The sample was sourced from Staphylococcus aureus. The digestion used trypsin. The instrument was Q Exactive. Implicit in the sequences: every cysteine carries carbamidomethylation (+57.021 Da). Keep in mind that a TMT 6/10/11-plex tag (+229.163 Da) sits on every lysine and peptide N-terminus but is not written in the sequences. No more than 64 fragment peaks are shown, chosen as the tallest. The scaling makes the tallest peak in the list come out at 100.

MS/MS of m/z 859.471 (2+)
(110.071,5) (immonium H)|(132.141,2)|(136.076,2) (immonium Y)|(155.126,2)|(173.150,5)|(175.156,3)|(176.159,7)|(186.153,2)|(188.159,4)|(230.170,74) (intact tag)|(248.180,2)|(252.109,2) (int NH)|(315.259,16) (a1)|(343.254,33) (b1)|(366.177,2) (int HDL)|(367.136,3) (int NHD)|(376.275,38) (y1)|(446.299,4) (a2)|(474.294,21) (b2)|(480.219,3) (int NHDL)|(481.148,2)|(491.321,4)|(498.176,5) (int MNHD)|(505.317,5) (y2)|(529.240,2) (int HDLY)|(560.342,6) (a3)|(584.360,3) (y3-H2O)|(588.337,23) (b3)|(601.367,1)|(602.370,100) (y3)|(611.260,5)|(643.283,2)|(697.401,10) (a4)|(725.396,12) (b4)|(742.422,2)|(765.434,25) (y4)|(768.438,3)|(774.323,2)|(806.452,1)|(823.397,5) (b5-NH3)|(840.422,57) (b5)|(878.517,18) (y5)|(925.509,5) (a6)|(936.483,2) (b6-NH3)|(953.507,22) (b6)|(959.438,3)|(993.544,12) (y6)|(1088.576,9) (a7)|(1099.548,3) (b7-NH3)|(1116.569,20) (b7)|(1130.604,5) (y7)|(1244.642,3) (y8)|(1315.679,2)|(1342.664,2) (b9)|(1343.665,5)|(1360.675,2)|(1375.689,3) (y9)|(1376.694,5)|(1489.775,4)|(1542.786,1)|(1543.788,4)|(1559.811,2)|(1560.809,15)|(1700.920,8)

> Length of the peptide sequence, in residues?
The peptide is 10 residues long.

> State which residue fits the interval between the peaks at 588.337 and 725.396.
The spacing of 137.059 matches histidine (H), whose residue mass is 137.059.

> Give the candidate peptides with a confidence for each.
1) LMNHDLYPEK [99%]

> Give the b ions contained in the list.
b1, b2, b3, b4, b5, b6, b7 and b9.

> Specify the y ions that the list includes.
y1, y2, y3, y4, y5, y6, y7, y8 and y9.

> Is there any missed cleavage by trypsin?
Zero.

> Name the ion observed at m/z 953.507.
m/z 953.507 is b6: the first 6 residues (LMNHDL), charge 1+.